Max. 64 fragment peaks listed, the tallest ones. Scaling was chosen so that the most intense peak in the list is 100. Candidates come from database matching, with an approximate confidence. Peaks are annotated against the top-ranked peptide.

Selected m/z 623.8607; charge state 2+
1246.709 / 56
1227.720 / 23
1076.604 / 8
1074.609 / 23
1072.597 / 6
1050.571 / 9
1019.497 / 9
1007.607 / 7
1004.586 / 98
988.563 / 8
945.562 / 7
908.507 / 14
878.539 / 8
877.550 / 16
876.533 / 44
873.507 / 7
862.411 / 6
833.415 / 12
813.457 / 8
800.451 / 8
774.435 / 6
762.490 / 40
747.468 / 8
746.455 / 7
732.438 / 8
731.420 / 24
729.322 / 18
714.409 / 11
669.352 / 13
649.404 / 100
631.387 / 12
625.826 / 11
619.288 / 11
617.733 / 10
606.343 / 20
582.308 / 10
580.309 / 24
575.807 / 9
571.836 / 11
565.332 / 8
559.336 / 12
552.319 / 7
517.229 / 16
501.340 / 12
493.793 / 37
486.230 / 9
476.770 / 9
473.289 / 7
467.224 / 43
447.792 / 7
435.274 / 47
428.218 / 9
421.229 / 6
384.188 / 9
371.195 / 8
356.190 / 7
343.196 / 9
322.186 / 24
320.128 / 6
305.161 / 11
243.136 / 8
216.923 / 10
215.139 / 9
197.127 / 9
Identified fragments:
m/z 322.186: y(2) +FR
m/z 435.274: y(3) +L
m/z 649.404: y(4) +K[+86.0368]
m/z 762.490: y(5) +L
m/z 876.533: y(6) +N
m/z 1004.586: y(7) +Q
m/z 559.336: y(8) 2+ +I
m/z 243.136: b(2) +EI
m/z 371.195: b(3) +Q
m/z 1072.597: b(8)
m/z 305.161: y(2)-NH3
m/z 467.224: b(4)-H2O
m/z 580.309: b(5)-H2O
m/z 908.507: b(7)-NH3
m/z 215.139: a(2)
m/z 343.196: a(3)
Assignment: EIQNLK[+86.0368]LFR, 90%
Elemental formula: C57H95N15O16 | Precursor error: -1.0 ppm | Matched intensity: 46% | Cleavages seen: 8 of 8 | Neutral mass: 1245.707 Da

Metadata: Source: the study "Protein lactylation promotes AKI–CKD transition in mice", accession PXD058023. Sample from Mus musculus. Sample details: material: kidney. Proteins were proteolysed with trypsin. The spectra were recorded on timsTOF Pro. Fragments with a clear isotope pattern were recalculated as singly charged ions.